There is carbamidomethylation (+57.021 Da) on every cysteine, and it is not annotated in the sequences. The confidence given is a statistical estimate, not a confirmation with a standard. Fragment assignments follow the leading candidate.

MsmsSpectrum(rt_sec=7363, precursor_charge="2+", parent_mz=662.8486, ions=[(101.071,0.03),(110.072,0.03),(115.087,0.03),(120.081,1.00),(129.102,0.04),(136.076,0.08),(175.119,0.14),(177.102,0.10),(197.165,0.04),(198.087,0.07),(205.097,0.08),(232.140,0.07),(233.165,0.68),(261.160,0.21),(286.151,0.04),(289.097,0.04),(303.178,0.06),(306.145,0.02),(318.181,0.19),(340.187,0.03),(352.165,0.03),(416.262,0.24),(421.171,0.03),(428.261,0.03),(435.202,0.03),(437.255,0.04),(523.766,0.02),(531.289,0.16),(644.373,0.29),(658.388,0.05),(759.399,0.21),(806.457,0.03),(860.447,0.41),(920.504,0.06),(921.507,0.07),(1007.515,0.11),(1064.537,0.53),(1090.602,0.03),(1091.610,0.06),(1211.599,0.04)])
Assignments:
| m/z | ion |
|---|---|
| 175.119 | y1 |
| 303.178 | y2 |
| 416.262 | y3 |
| 531.289 | y4 |
| 644.373 | y5 |
| 759.399 | y6 |
| 860.447 | y7 |
| 1007.515 | y8 |
| 1064.537 | y9 |
| 1211.599 | y10 |
| 261.160 | b2 |
| 318.181 | b3 |
| 286.151 | y2-NH3 |
| 523.766 | y9-H2O^2+ |
| 233.165 | a2 |
| 177.102 | internal FG-CO |
| 205.097 | internal FG |
| 306.145 | internal GFT |
| 352.165 | internal FGF |
| 421.171 | internal GFTD |
| 101.071 | Q immonium |
| 120.081 | F immonium |
Possible sequences:
1. LFGFTDIDIQR, 99%
Mods: none
Formula: C61H93N15O18
Intensity explained: 85%
Bond coverage: 10 of 10
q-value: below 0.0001
Stretches of unproven order: none

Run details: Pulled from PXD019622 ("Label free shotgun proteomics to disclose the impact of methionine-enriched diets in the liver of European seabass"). Species sampled: Dicentrarchus labrax. Experimental condition: material: liver; time: 85 days of feeding. The protease here was trypsin. Instrument for these spectra: Q Exactive.